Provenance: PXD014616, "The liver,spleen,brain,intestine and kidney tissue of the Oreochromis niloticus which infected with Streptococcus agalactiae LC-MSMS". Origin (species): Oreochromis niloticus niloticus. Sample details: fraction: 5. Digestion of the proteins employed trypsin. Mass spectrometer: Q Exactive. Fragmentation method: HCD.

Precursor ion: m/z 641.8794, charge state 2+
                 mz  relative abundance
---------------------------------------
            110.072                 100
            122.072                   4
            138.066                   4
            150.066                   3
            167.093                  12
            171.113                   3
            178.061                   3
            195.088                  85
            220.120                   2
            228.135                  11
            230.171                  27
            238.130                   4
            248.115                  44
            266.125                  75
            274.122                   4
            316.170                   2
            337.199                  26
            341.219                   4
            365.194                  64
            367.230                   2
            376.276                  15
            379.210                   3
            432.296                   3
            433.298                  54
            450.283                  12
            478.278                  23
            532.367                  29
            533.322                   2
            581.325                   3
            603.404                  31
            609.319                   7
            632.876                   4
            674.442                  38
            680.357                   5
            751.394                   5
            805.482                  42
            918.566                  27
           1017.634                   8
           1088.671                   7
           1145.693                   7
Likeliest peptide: HGAVIMAAVGK(tmt)
How sure: 0.99
Could also be: none close
Mass error: +1.0 ppm | Backbone bonds with an ion: 10 of 10 | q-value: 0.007 | Protein's organism: Oreochromis niloticus | Measured neutral mass: 1281.744 Da
Marked peaks: 110.072 -> immonium H | 195.088 -> b2+ | 266.125 -> b3+ | 365.194 -> b4+ | 433.298 -> y2+ | 248.115 -> b3-H2O+ | 805.482 -> y6+ | 674.442 -> y5+ | 603.404 -> y4+ | 532.367 -> y3+ | 918.566 -> y7+ | 230.171 -> cleaved tag | 337.199 -> a4+ | 478.278 -> b5+ | 376.276 -> y1+ | 167.093 -> a2+ | 450.283 -> a5+ | 228.135 -> int GAV | 1017.634 -> y8+ | 1145.693 -> y10+ | 609.319 -> b6+ | 1088.671 -> y9+ | 680.357 -> b7+ | 751.394 -> b8+ | 238.130 -> a3+ | 341.219 -> int GAVI | 632.876 -> precursor-H2O++ | 274.122 -> int MAA | 171.113 -> int AV | 581.325 -> a6+ | 316.170 -> int IMA